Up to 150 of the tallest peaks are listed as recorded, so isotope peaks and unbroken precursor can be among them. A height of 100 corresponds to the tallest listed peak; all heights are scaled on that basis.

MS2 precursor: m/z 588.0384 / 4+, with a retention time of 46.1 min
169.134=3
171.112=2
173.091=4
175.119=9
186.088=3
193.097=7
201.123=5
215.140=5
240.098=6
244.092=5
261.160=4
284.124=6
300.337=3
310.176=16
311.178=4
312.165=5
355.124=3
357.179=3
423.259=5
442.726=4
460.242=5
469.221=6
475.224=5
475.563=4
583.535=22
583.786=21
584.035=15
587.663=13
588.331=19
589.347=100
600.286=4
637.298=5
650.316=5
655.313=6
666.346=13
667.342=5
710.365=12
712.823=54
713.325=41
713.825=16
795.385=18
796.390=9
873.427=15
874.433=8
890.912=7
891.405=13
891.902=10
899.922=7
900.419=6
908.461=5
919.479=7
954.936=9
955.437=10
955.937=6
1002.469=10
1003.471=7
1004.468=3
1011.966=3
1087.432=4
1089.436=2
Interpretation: QQERLEEREQDIEDQLYK
Est. probability: 0.90
Modified residues: none | Formula: C98H157N29O38 | Monoisotopic mass: 2348.1244 Da | Mass error: +0.0 ppm | Share of listed intensity explained: 53% | Bonds covered: 7 of 17 | Protein: E3 ubiquitin-protein ligase TRIM8 (Trim8, Q99PJ2) | Location: 196-213 | Protein's organism: Mus musculus | Neutral mass: 2348.124 Da | Residues the ladder does not order: Q1-R8, E9-D11, Y17-K18
Assigned peaks: y2+ 310.176, y3+ 423.259, y5+ 666.346, y6+ 795.385, y7+ 908.461, b8+++ 357.179, b14++ 899.922, b14+++ 600.286, b2-NH3+ 240.098, b10-NH3++ 655.313, b11-NH3++ 712.823, b14-H2O++ 890.912, b14-NH3++ 891.405, b15-H2O++ 954.936, b16-NH3++ 1011.966, precursor-H2O++++ 583.535, precursor-NH3++++ 583.786, int QD 244.092, y2+ 13C 311.178, precursor-NH3++++ 13C 584.035, b11-NH3++ 13C 713.325, b11-NH3++ 13C2 713.825, y6+ 13C 796.390, b14-NH3++ 13C 891.902, b14++ 13C 900.419, b15-H2O++ 13C 955.437, b15-H2O++ 13C2 955.937

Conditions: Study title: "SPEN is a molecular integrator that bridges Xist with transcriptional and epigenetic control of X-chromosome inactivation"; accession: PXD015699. Source species: Mus musculus. Conditions of this sample: material: nuclear extract; extract: GFP-trap immunoprecipitate. Digestion was done with trypsin. Tandem mass spectra were obtained on Q Exactive HF-X by means of HCD fragmentation.